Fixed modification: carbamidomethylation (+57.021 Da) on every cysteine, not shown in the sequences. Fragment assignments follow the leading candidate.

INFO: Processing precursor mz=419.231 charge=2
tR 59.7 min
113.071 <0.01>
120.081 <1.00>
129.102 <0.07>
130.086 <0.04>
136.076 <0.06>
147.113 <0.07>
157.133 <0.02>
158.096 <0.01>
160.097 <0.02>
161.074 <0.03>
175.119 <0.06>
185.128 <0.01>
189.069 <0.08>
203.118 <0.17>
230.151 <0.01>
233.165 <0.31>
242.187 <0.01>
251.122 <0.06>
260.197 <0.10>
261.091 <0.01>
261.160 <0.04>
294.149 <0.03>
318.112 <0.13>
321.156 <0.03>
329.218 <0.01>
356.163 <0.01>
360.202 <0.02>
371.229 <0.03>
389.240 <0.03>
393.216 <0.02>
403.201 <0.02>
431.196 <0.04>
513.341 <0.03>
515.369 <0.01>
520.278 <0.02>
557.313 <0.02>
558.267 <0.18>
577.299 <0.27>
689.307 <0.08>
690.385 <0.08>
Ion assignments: 147.11 (y1+ +K); 260.20 (y2+ +L); 389.24 (y3+ +E); 520.28 (y4+ +M); 577.30 (y5+ +G); 690.39 (y6+ +L); 261.16 (b2+ +FL); 129.10 (y1-H2O+); 130.09 (y1-NH3+); 242.19 (y2-H2O+); 371.23 (y3-H2O+); 233.17 (a2+); 161.07 (GM-CO internal); 189.07 (GM internal); 261.09 (ME internal); 318.11 (GME internal); 431.20 (LGME internal); 120.08 (immonium F)
Candidate: FLGMELK (confidence 99%)
Calculated mass: 836.4466 Da | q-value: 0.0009 | Organism: Dehalobacter restrictus | Stretches of unproven order: none

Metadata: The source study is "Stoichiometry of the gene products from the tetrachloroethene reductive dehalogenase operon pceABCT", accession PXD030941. Source organism: Dehalobacter restrictus. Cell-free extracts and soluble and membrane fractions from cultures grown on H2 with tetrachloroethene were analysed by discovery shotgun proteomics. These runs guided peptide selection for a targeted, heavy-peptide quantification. Digestion enzyme: trypsin. Instrument: Orbitrap Exploris 480 (fragmentation by HCD).